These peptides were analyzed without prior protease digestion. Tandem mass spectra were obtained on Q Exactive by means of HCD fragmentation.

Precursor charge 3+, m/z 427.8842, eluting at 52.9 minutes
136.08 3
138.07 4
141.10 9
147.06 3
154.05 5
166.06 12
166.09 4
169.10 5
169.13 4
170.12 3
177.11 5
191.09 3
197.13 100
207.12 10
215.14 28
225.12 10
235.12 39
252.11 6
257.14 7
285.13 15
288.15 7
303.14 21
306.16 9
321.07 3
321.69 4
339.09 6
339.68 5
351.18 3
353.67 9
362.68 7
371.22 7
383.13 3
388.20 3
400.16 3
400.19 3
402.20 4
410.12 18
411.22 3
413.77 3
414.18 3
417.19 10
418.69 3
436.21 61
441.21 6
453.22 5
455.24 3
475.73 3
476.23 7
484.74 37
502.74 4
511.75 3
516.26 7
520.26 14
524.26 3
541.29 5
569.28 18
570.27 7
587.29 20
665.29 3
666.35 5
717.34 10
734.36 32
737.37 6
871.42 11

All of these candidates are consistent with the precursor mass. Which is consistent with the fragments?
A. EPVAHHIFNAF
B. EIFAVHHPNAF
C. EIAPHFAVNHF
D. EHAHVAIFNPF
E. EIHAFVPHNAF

It's C: EIAPHFAVNHF.

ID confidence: firm, 99%
Annotated peaks: y1+ at 166.09, y2+ at 303.14, y3+ at 417.19, y4+ at 516.26, y5+ at 587.29, y6+ at 734.36, y7+ at 871.42, y7++ at 436.21, y8++ at 484.74, y9++ at 520.26, b4+ at 411.22, y2-H2O+ at 285.13, y3-NH3+ at 400.16, y6-NH3+ at 717.34, y8-NH3++ at 476.23, y9-NH3++ at 511.75, b2-H2O+ at 225.12, a2+ at 215.14, internal AP-CO at 141.10, internal AP at 169.10, internal PH-CO at 207.12, internal PH at 235.12, internal NH at 252.11, internal APH at 306.16, internal VNH at 351.18, internal APHF at 453.22, internal HFAV at 455.24